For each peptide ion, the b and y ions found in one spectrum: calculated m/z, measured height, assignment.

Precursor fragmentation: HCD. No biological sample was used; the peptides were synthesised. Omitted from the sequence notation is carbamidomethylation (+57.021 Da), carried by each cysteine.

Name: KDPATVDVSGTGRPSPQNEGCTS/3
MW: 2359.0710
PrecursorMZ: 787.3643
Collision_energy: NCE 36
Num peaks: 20
106.0499 20 y1+
207.0975 100 y2+
244.1292 69 b2+
364.1847 4 b7++
367.1282 14 y3+
412.2191 24 b4+
513.2667 22 b5+
612.3351 26 b6+
642.8307 38 b13++
727.3621 70 b7+
734.8732 44 b15++
783.3995 12 b16++
826.4305 23 b8+
847.4288 77 b17++
892.3465 10 y8+
904.4503 25 b18++
913.4625 9 b9+
968.9716 13 b19++
997.4823 33 b20++
1077.4977 13 b21++

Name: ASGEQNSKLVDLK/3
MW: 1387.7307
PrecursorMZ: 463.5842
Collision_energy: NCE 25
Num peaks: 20
147.1128 5 y1+
159.0764 17 b2+
260.1969 31 y2+
345.1405 1 b4+
375.2238 3 y3+
401.7553 1 y7++
458.7767 1 y8++
473.1991 1 b5+
474.2922 2 y4+
522.8060 7 y9++
565.2778 2 b11++
587.3273 6 y10++
615.8381 100 y11++
659.3541 68 y12++
715.4713 1 y6+
802.3690 1 b8+
802.5033 1 y7+
915.4531 1 b9+
916.5462 2 y8+
1044.6047 1 y9+

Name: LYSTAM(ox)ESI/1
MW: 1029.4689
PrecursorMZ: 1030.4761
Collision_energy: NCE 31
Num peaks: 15
132.1019 11 y1+
219.1339 11 y2+
277.1547 65 b2+
348.1765 28 y3+
364.1867 24 b3+
465.2344 4 b4+
495.2119 100 y4+
536.2715 29 b5+
566.2490 25 y5+
667.2967 8 y6+
683.3069 23 b6+
754.3287 15 y7+
812.3495 15 b7+
899.3815 14 b8+
917.3921 9 y8+

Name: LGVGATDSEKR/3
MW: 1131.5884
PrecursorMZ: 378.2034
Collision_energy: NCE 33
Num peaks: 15
171.1128 19 b2+
175.1190 30 y1+
260.1479 10 y4++
303.2139 33 y2+
317.6614 4 y5++
368.1852 46 y6++
403.7038 23 y7++
432.2145 44 y8++
481.7487 3 y9++
510.2594 8 y10++
519.2885 61 y4+
634.3155 50 y5+
735.3632 71 y6+
806.4003 17 y7+
863.4218 100 y8+

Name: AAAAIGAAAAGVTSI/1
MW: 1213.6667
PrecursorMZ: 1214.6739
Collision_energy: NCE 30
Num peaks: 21
143.0815 2 b2+
214.1186 16 b3+
219.1339 2 y2+
285.1557 45 b4+
320.1816 7 y3+
398.2398 22 b5+
455.2613 50 b6+
476.2715 2 y5+
526.2984 82 b7+
547.3086 4 y6+
597.3355 100 b8+
618.3457 4 y7+
668.3726 72 b9+
689.3828 3 y8+
739.4097 23 b10+
760.4199 2 y9+
796.4312 29 b11+
817.4414 1 y10+
895.4996 7 b12+
930.5255 1 y11+
996.5472 2 b13+

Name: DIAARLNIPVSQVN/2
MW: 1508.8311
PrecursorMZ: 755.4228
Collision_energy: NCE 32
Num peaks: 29
133.0608 18 y1+
229.1183 8 b2+
232.1292 25 y2+
300.1554 3 b3+
360.1878 2 y3+
371.1925 1 b4+
377.7140 3 b7++
434.2560 9 b8++
447.2198 7 y4+
482.7823 18 b9++
527.2936 6 b5+
532.3166 4 b10++
546.2882 1 y5+
575.8326 3 b11++
639.8619 2 b12++
640.3777 4 b6+
643.3409 32 y6+
689.3961 4 b13++
754.4206 21 b7+
756.4250 2 y7+
867.5047 100 b8+
964.5574 1 b9+
1063.6259 26 b10+
1139.6531 1 y10+
1150.6578 10 b11+
1210.6902 1 y11+
1278.7164 21 b12+
1281.7274 2 y12+
1377.7849 1 b13+